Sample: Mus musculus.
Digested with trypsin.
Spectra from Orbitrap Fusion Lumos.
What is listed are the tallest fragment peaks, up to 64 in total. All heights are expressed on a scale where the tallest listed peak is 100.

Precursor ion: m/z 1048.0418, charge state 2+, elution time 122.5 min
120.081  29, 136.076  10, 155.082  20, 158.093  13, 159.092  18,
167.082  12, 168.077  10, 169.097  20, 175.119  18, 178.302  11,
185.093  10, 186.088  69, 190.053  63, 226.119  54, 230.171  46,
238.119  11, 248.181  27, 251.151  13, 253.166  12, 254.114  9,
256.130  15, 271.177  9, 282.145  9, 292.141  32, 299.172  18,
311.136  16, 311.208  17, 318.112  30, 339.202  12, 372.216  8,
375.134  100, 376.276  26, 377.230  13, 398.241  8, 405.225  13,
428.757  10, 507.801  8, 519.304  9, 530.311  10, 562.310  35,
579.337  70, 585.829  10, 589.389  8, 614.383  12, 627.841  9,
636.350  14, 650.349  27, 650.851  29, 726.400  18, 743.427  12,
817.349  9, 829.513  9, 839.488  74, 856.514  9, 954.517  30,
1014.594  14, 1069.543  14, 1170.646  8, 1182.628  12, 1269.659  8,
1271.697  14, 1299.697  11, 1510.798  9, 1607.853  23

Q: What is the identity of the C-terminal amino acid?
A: Arginine, R.

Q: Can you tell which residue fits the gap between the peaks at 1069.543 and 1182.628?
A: The difference is 113.085, which corresponds to leucine or isoleucine (L/I), residue mass 113.084.

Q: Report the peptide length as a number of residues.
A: A total of 19 residues.

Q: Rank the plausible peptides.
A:
* [+42.0106]-M[+15.9949]QGLPAGLSLDDFIPGHLR - almost certain

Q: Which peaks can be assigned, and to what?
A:
m/z 120.08: imm(F)
m/z 155.08: internal PG
m/z 158.09: y1-NH3
m/z 169.10: internal PA
m/z 175.12: y1
m/z 186.09: internal QG
m/z 190.05: b1
m/z 226.12: internal PAG
m/z 251.15: internal HL
m/z 254.11: b2-CH4SO
m/z 271.18: y2-NH3
m/z 292.14: internal PGH
m/z 299.17: internal QGL
m/z 311.14: b3-CH4SO
m/z 318.11: b2
m/z 339.20: internal GLPA
m/z 375.13: b3
m/z 405.23: internal IPGH
m/z 562.31: y5-NH3
m/z 579.34: y5
m/z 839.49: y7
m/z 954.52: y8
m/z 1069.54: y9
m/z 1182.63: y10
m/z 1269.66: y11
m/z 1510.80: y14
m/z 1607.85: y15

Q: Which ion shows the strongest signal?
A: The signal at m/z 375.134 is annotated b3: the first 3 residues (MQG), charge 1+.

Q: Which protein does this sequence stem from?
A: Vinexin (Sorbs3, Q9R1Z8), residues 54 to 72.

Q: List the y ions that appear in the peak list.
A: y1, y5, y7, y8, y9, y10, y11, y14 and y15.